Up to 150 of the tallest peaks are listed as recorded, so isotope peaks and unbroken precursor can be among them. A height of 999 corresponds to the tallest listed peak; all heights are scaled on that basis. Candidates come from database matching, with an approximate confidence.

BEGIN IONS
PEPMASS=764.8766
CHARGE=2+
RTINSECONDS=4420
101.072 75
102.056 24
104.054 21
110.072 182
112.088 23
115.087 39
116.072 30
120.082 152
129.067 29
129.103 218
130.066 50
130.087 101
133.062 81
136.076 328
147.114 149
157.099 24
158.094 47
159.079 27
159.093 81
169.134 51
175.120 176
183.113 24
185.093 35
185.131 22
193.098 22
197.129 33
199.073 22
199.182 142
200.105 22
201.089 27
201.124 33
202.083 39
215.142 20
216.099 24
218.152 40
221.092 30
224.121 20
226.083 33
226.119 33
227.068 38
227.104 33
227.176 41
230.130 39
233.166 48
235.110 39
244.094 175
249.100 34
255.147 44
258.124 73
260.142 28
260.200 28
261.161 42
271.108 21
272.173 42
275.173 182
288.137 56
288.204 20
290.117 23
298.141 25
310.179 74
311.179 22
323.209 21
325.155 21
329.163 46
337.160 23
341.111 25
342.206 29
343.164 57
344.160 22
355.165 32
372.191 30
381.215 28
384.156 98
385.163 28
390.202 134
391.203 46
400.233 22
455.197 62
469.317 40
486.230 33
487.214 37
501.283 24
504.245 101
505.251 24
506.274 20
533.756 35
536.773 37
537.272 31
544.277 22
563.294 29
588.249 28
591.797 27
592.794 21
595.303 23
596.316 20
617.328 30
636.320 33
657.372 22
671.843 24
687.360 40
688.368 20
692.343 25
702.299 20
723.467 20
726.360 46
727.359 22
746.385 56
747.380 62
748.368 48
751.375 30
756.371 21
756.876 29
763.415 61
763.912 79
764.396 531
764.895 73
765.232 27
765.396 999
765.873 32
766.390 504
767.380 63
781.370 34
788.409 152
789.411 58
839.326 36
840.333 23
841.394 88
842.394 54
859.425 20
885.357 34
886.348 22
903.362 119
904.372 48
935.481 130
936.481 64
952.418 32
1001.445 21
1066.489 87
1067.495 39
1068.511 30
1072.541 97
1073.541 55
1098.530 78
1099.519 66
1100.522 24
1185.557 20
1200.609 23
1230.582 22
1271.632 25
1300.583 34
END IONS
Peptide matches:
1. WAAQHFTWTQPR (99%)
Elemental formula: C72H97N21O17
Monoisotopic mass: 1527.7371 Da
Explained intensity: 20%
Bonds covered: 11 of 11
From protein: Acetolactate synthase (ILV2, A0A1D8PJF9)
Position in protein: 499-510
Species: Candida albicans
Peptide ends: one end was not made by the enzyme
Explained peaks: 101.07 Q immonium, 110.07 H immonium, 112.09 R-NH3 immonium, 120.08 F immonium, 158.09 y(1)-NH3, 159.09 W immonium, 175.12 y(1), 230.13 a(2), 255.15 y(2)-NH3, 258.12 b(2), 272.17 y(2), 329.16 b(3), 400.23 y(3), 501.28 y(4), 536.77 y(8)^2, 537.27 y(8)^2 M+1, 591.80 y(9)-H2O^2, 636.32 y(10)^2, 671.84 y(11)^2, 687.36 y(5), 688.37 y(5) M+1, 756.37 prec-NH3^2, 756.88 prec-NH3^2 M+1, 788.41 y(6), 789.41 y(6) M+1, 935.48 y(7), 936.48 y(7) M+1, 1072.54 y(8), 1073.54 y(8) M+1, 1200.61 y(9), 1271.63 y(10)

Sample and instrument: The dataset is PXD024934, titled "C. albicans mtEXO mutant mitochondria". Species of origin: Candida albicans. Proteolysis was carried out with trypsin. Precursors were fragmented using HCD; instrument: LTQ Orbitrap Elite.